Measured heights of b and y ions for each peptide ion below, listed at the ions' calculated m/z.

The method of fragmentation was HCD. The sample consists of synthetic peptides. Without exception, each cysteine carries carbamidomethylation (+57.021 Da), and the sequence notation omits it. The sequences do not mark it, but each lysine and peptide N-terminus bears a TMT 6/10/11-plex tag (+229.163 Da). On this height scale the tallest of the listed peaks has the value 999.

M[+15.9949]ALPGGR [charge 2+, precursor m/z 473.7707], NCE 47
175.119 999 y1, 232.140 100 y2, 250.153 33 y5^2, 289.162 67 y3, 377.206 183 b1
386.215 916 y4, 448.243 233 b2, 499.299 233 y5, 561.327 83 b3, 570.336 899 y6

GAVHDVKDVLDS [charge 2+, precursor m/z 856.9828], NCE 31
287.192 30 b1, 358.229 130 b2, 457.297 160 b3, 583.358 110 b7^2, 594.356 70 b4
628.838 10 y9^2, 640.872 709 b8^2, 690.406 260 b9^2, 709.383 260 b5, 746.948 270 b10^2
804.461 999 b11^2, 808.451 40 b6, 905.514 60 y6, 1004.583 160 y7, 1119.609 50 y8
1256.668 80 y9, 1355.737 20 y10

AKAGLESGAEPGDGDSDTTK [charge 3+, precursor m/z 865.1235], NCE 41
301.207 100 b1, 329.736 60 b2^2, 365.255 80 b3^2, 376.276 420 y1, 393.766 200 b4^2
450.308 230 b5^2, 477.323 340 y2, 514.829 480 b6^2, 558.345 430 b7^2, 578.371 659 y3
586.856 999 b8^2, 611.293 130 y10^2, 622.374 500 b9^2, 658.465 160 b2, 686.895 300 b10^2
693.398 160 y4, 729.502 70 b3, 735.422 30 b11^2, 780.430 380 y5, 786.524 120 b4
821.446 30 b13^2, 895.457 90 y6, 899.608 110 b5, 952.478 270 y7, 1028.651 120 b6
1067.505 90 y8, 1115.682 50 b7, 1124.527 120 y9, 1172.704 90 b8, 1221.580 170 y10
1243.741 100 b9, 1372.784 80 b10

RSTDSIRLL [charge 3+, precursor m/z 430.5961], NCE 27
132.102 72 y1, 193.639 84 b1^2, 237.155 72 b2^2, 245.186 36 y2, 301.205 24 y5^2
345.193 999 b4^2, 388.709 120 b5^2, 401.287 96 y3, 445.251 120 b6^2, 514.371 84 y4
601.403 590 y5, 716.430 84 y6, 817.478 48 y7

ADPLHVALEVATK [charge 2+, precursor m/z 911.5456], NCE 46
301.207 210 b1, 376.276 170 y1, 416.234 999 b2, 431.753 20 b6^2, 467.271 20 b7^2
477.323 130 y2, 513.287 170 b3, 530.334 10 y8^2, 548.361 130 y3, 626.371 290 b4
647.429 70 y4, 763.430 190 b5, 776.472 30 y5, 862.498 50 b6, 889.556 30 y6
933.536 40 b7, 960.593 40 y7, 1046.620 10 b8, 1059.661 10 y8

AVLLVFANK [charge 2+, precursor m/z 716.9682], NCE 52
301.207 999 b1, 376.276 90 y1, 400.276 739 b2, 490.319 50 y2, 513.360 410 b3
561.356 40 y3, 626.444 130 b4, 708.424 20 y4, 725.512 20 b5

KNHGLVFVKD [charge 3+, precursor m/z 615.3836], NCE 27
134.045 182 y1, 294.218 151 b1^2, 351.239 61 b2^2, 419.769 424 b3^2, 448.279 303 b4^2
491.303 272 y2, 504.821 999 b5^2, 554.356 999 b6^2, 572.340 333 y8^2, 590.371 272 y3
627.890 545 b7^2, 629.361 91 y9^2, 677.424 151 b8^2, 737.440 515 y4, 836.508 424 y5
949.592 121 y6, 1006.613 151 y7